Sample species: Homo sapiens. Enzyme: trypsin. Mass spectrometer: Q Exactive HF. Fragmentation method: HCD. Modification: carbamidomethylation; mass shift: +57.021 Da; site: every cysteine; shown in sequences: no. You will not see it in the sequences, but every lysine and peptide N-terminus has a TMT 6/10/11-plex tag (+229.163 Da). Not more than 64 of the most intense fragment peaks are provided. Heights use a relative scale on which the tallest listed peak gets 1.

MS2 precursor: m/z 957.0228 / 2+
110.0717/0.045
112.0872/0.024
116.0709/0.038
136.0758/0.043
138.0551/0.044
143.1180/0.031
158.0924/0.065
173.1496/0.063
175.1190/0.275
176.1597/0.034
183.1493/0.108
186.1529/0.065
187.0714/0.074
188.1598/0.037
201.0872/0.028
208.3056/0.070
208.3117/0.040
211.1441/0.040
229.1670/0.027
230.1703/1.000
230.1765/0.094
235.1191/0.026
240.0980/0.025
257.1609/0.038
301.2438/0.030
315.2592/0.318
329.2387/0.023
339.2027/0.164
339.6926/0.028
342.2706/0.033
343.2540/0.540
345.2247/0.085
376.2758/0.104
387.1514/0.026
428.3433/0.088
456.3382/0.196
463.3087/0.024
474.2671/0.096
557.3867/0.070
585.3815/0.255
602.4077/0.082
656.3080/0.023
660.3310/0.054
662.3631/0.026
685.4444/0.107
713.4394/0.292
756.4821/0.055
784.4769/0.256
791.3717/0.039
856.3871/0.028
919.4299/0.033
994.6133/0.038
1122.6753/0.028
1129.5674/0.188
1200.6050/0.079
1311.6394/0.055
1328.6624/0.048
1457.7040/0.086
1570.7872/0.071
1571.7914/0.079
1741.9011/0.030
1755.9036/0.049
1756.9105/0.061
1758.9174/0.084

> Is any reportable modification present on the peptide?
The answer is no.

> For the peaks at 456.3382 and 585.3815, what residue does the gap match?
That is a gap of 129.0433, so it matches glutamate (E) (residue mass 129.0426).

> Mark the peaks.
175.1190	y1
345.2247	y3
474.2671	y4
660.3310	y6
791.3717	y7
919.4299	y8
1129.5674	y10
1200.6050	y11
1328.6624	y12
1457.7040	y13
1570.7872	y14
343.2540	b1
456.3382	b2
585.3815	b3
713.4394	b4
784.4769	b5
994.6133	b7
1122.6753	b8
158.0924	y1-17
257.1609	y2-17
1311.6394	y12-17
315.2592	a1
428.3433	a2
557.3867	a3
685.4444	a4
756.4821	a5
183.1493	int. PI-28
187.0714	int. GE
201.0872	int. EA
211.1441	int. PI
339.2027	int. PIQ
387.1514	int. GEEA
656.3080	int. PIQMGE
112.0872	imm R-17
230.1703	whole tag
1571.7914	y14 isotope

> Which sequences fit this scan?
LIEQAPIQMGEEAVR, high

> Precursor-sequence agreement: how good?
The calculated value is m/z 957.0218, and the resulting error is +1.0 ppm.